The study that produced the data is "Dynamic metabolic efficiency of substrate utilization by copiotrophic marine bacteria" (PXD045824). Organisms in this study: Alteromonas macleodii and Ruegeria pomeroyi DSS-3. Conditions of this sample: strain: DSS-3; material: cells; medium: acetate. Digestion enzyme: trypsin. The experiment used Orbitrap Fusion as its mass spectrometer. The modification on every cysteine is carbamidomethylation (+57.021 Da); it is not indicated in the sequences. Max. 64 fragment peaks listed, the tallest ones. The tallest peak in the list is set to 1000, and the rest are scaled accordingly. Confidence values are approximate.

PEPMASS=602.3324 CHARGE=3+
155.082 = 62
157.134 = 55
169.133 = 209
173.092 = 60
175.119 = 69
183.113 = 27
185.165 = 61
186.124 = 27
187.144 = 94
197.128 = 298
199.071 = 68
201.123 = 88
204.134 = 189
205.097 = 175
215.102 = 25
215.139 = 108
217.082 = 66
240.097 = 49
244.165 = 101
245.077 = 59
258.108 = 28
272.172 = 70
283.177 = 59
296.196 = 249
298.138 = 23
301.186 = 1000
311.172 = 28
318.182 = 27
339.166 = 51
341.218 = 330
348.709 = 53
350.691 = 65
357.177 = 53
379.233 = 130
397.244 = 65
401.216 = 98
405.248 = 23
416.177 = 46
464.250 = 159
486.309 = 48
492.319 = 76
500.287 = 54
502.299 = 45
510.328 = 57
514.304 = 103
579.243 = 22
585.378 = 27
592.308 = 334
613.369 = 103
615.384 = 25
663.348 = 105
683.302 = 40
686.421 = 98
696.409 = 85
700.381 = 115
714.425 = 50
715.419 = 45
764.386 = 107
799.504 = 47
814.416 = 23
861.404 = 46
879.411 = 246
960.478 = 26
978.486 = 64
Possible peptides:
- FGLPVVTLVDTAGAYPGK | near certain
Modified residues: none | Theoretical neutral mass: 1803.9771 Da | Precursor error: -0.9 ppm | Intensity explained: 71% | Cleavages seen: 13 of 17 | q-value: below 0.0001 | From protein: Acetyl-coenzyme A carboxylase carboxyl transferase subunit alpha (accA, Q5LME7) | Location: 150-167 | Order not fixed by the main ion series: F1-G2, P4-V5, G13-A14, G17-K18
Fragment ions:
m/z 155.082: internal PG
m/z 169.133: internal PV-CO
m/z 173.092: internal TA
m/z 183.113: internal VT-H2O
m/z 186.124: y2-H2O
m/z 187.144: internal TL-CO
m/z 197.128: internal PV
m/z 199.071: internal DT-H2O
m/z 201.123: internal VT
m/z 204.134: y2
m/z 205.097: b2
m/z 215.102: internal VD
m/z 215.139: internal TL
m/z 217.082: internal DT
m/z 283.177: y3-H2O
m/z 296.196: internal PVV
m/z 301.186: y3
m/z 318.182: b3
m/z 397.244: internal PVVT
m/z 464.250: y4
m/z 486.309: a5
m/z 510.328: internal PVVTL
m/z 514.304: b5
m/z 585.378: a6
m/z 592.308: y6
m/z 613.369: b6
m/z 663.348: y7
m/z 686.421: a7
m/z 696.409: b7-H2O
m/z 714.425: b7
m/z 764.386: y8
m/z 861.404: y9-H2O
m/z 879.411: y9
m/z 960.478: y10-H2O
m/z 978.486: y10